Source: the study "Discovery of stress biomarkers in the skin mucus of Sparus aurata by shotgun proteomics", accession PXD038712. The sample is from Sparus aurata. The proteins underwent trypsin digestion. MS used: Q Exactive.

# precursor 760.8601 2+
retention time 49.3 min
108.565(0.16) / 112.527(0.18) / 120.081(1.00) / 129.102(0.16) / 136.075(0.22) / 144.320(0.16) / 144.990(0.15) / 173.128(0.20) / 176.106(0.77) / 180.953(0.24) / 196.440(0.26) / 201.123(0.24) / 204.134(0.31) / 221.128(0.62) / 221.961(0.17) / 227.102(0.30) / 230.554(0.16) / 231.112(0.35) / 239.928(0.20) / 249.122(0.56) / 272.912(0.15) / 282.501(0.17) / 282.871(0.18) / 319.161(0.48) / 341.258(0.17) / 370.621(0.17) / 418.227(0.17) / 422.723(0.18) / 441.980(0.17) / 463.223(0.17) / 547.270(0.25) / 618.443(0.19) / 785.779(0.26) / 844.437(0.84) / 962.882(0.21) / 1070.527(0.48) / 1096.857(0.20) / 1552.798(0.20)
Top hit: FTSDPEPTVEVN(deam)GK - 99%
Modifications: deamidation on N12 | Chemical formula: C66H101N15O26 | Calculated mass: 1519.7042 Da | Precursor error: +0.9 ppm | Backbone bonds with an ion: 7 of 13 | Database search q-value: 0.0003 | Stretches of unproven order: F1-T2, S3-D4, P5-E6, P7-V9, G13-K14
Peak labels: 120.081 immonium F, 129.102 y1-H2O, 173.128 int TV-CO, 201.123 int TV, 204.134 y2, 221.128 a2, 227.102 int PE, 231.112 b2-H2O, 249.122 b2, 319.161 y3, 418.227 y4, 422.723 y8++, 547.270 y5, 844.437 y8, 1070.527 y10